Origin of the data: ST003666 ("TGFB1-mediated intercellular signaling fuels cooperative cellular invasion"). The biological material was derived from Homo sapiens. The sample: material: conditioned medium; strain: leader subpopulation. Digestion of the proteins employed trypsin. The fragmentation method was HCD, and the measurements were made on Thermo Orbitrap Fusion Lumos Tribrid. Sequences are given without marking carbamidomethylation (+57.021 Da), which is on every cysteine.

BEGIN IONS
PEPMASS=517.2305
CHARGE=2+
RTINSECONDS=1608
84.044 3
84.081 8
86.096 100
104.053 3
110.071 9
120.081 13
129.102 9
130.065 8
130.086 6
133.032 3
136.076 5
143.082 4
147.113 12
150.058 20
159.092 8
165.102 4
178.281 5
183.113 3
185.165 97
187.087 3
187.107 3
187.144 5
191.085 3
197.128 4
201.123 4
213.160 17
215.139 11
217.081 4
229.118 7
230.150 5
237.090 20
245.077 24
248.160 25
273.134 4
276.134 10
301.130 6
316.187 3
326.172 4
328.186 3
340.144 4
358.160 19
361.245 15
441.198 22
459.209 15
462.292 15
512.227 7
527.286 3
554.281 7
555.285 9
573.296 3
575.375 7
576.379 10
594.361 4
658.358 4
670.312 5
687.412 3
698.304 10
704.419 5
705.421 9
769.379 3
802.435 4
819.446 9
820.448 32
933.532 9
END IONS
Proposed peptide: HYGPGWVSM, favoured
Peak identities: 237.090 is y2, 150.058 is y1, 698.304 is b6, 110.071 is H immonium, 159.092 is W immonium, 512.227 is b5, 301.130 is b2, 136.076 is Y immonium, 670.312 is a6, 340.144 is b3-H2O, 273.134 is a2, 104.053 is M immonium